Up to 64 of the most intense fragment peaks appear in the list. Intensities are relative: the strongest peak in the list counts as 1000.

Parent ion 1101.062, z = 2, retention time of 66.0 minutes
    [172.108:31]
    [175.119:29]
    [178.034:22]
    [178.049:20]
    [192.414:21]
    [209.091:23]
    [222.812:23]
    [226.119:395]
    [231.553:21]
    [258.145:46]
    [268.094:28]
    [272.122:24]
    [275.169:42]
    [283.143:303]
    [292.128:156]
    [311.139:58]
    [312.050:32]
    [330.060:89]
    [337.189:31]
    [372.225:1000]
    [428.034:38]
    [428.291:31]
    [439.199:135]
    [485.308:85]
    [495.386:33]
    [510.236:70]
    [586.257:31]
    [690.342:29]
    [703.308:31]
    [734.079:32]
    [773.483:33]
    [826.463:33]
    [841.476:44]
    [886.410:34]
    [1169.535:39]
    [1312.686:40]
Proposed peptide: FYQASTSELYGLVQEIPQK
Match probability: 0.90
Mods: none | Intensity explained: 75% | Cleavages seen: 7 of 18 | Order taken from the database: F1-Y2, S5-L12, V13-E15, Q18-K19
Labelled peaks:
    [172.108:31] none
    [175.119:29] none
    [178.034:22] none
    [178.049:20] none
    [192.414:21] none
    [209.091:23] none
    [222.812:23] none
    [226.119:395] int. PQ
    [231.553:21] none
    [258.145:46] y2-NH3
    [268.094:28] none
    [272.122:24] none
    [275.169:42] y2
    [283.143:303] a2
    [292.128:156] int. YQ
    [311.139:58] b2
    [312.050:32] none
    [330.060:89] none
    [337.189:31] none
    [372.225:1000] y3
    [428.034:38] none
    [428.291:31] none
    [439.199:135] b3
    [485.308:85] y4
    [495.386:33] none
    [510.236:70] b4
    [586.257:31] none
    [690.342:29] none
    [703.308:31] none
    [734.079:32] none
    [773.483:33] none
    [826.463:33] none
    [841.476:44] y7
    [886.410:34] none
    [1169.535:39] none
    [1312.686:40] none

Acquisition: Proteins were proteolysed with trypsin.